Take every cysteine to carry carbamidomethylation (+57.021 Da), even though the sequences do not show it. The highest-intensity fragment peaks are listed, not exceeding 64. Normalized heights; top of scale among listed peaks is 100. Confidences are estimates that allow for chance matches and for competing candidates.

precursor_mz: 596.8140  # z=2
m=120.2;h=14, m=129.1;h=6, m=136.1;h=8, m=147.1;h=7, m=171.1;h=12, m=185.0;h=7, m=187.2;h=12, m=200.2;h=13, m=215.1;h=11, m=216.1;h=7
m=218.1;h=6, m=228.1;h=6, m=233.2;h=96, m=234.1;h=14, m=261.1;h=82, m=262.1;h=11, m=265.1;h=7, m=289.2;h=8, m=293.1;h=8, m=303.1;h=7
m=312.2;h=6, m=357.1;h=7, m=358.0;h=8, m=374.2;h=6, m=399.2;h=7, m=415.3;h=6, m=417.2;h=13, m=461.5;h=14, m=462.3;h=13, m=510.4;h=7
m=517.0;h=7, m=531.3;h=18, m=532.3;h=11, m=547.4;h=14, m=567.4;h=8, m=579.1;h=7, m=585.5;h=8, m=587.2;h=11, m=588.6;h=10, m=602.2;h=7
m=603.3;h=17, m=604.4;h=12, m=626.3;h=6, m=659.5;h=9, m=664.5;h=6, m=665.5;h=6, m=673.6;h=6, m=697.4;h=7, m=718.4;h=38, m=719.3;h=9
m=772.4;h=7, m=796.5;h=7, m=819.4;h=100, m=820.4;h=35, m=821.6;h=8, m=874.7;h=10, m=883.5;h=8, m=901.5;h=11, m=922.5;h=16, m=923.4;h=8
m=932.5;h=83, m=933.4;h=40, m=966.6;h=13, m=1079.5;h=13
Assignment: LFITDADQAAK
Conf.: very strong
Formula: C53H85N13O18
Theoretical neutral mass: 1191.6136 Da
Explained intensity: 63%
Neutral mass: 1191.613 Da
Stretches of unproven order: none
Fragment assignments: 819.4 y8 | 233.2 a2 | 932.5 y9 | 261.1 b2 | 933.4 y9 iso1 | 718.4 y7 | 820.4 y8 iso1 | 531.3 y10-H2O 2+ | 603.3 y6 | 120.2 imm(F) | 417.2 y4 | 200.2 y2-H2O | 1079.5 y10 | 532.3 y5 | 719.3 y7 iso1 | 293.1 y6-H2O 2+ | 289.2 y3 | 147.1 y1 | 399.2 y4-H2O | 129.1 y1-H2O | 218.1 y2 | 374.2 b3

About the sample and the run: Proteins were proteolysed with trypsin. The instrument in this experiment was Orbitrap Fusion; ions were fragmented by HCD. MS2 resolution: low (0.5 m/z tolerance).